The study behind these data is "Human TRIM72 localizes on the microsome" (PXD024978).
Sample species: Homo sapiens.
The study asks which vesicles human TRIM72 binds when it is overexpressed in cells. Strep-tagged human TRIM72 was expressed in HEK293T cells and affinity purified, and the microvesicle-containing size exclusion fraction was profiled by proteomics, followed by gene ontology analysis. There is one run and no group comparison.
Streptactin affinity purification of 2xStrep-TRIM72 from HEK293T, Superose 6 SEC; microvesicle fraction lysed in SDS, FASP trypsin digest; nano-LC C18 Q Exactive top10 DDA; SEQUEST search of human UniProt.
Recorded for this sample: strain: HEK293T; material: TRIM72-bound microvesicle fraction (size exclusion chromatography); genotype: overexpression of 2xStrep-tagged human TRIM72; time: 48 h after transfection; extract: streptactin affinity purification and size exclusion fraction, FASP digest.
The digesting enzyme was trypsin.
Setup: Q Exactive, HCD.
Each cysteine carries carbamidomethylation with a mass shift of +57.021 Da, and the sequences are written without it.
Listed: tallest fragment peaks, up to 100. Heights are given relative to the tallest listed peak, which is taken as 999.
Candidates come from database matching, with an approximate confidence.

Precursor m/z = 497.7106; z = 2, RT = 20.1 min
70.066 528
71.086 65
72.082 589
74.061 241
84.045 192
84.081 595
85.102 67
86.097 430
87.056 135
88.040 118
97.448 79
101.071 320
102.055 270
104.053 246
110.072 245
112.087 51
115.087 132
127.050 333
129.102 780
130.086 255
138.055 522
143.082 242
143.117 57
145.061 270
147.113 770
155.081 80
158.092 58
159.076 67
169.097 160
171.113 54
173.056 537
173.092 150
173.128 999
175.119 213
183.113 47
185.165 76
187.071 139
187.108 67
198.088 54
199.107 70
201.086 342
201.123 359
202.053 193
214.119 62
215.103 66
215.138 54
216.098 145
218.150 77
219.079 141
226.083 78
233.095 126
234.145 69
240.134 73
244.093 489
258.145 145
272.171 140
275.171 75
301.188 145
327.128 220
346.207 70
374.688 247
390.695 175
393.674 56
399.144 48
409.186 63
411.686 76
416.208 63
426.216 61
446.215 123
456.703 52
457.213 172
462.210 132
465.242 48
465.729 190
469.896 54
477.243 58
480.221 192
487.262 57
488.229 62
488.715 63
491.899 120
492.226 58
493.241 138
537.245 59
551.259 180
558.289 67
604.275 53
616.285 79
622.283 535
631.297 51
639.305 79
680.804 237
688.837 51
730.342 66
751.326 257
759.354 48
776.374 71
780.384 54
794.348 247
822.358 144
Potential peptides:
* GDAEEM(+15.99)AQK (prob. 0.99)
Modified residues: oxidation on M6 | Chemical formula: C38H63N11O18S | Monoisotopic mass: 993.4073 Da | Precursor mass error: -0.7 ppm | Protein: Band 4.1-like protein 2 (EPB41L2, O43491) | Position in protein: 127-135 | Taxon: Homo sapiens | Order not fixed by the main ion series: G1-D2
Interpreted peaks: y1-H2O at 129.102 | y1 at 147.113 | imm. K-NH3 at 84.081 | b2 at 173.056 | y5 at 622.283 | b3 at 244.093 | imm. Q at 101.071 | imm. E at 102.055 | a2 at 145.061 | y6 at 751.326 | y1-NH3 at 130.086 | imm. M at 104.053 | imm. E-H2O at 84.045 | a3 at 216.098 | y2-NH3 at 258.145 | y7 at 822.358 | y4 at 493.241 | imm. D at 88.040 | b3-H2O at 226.083 | y7^2+ at 411.686 | y2 at 275.171 | y3 at 346.207 | y5-CH4SO at 558.289 | y5-H2O at 604.275